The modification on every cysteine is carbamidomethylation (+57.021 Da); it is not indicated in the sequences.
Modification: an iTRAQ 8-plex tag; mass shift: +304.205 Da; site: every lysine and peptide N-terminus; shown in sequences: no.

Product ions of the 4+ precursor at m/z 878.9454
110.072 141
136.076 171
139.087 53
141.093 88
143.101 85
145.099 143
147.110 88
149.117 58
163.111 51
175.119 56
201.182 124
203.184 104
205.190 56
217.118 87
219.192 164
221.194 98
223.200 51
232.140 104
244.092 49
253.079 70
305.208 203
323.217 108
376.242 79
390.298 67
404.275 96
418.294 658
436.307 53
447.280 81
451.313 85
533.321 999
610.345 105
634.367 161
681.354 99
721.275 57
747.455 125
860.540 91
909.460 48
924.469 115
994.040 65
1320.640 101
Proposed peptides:
* AAYAQDVAEDGMPHKPYILLSGDDDGR, probability 90%
Modifications: only the fixed ones; Elemental formula: C139[13C]14H238N40[15N]2O50S; Calculated mass: 3511.7503 Da; Mass error: +0.6 ppm; Backbone bonds with an ion: 8 of 26; Order not shown by the fragments: A1-A2, A4-D6, V7-M12, P13-K15, P16-L20, S21-D25
Ions assigned: {"110.072": "H immonium", "136.076": "Y immonium", "175.119": "y1", "232.140": "y2", "447.280": "b2", "610.345": "b3", "721.275": "y7", "924.469": "b6", "994.040": "y15++", "1320.640": "y12"}

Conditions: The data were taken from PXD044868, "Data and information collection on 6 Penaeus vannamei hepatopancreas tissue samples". Sample species: Penaeus vannamei. Experimental condition: material: hepatopancreas; treatment: white spot syndrome virus infection; time: 12 h post infection. The peptides come from proteins digested with trypsin. Data acquired on Q Exactive HF.